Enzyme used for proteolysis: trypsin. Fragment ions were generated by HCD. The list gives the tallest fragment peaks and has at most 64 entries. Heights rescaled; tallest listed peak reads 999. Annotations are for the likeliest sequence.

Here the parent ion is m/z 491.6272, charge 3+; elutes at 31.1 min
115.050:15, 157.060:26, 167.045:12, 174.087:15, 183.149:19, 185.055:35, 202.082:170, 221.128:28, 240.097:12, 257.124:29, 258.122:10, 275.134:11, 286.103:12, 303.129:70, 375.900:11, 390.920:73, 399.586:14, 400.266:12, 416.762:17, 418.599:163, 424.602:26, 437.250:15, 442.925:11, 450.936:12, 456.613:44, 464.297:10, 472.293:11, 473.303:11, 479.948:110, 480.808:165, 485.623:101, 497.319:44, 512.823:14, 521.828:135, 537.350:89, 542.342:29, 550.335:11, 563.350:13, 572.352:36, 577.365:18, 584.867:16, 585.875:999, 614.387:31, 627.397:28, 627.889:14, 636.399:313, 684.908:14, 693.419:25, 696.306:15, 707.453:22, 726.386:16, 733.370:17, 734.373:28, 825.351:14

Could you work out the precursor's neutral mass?
By the relation M = (m/z − 1.00728) × 3, M is 1471.860 Da.

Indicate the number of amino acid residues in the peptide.
It contains 13 residues.

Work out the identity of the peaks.
174.087,a(2)
185.055,b(2)-NH3
202.082,b(2)
275.134,a(3)
286.103,b(3)-NH3
303.129,b(3)
390.920,y(10)^3+
400.266,y(3)
424.602,y(11)^3+
464.297,internal PLPR
472.293,y(8)-NH3^2+
480.808,y(8)^2+
485.623,p-H2O^3+
497.319,y(4)
537.350,y(9)^2+
577.365,y(10)-NH3^2+
585.875,y(10)^2+
627.397,y(11)-H2O^2+
627.889,y(11)-NH3^2+
636.399,y(11)^2+
684.908,y(12)-NH3^2+
693.419,y(12)^2+
707.453,y(6)

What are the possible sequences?
1. SNTPLPRPIPPRK - very high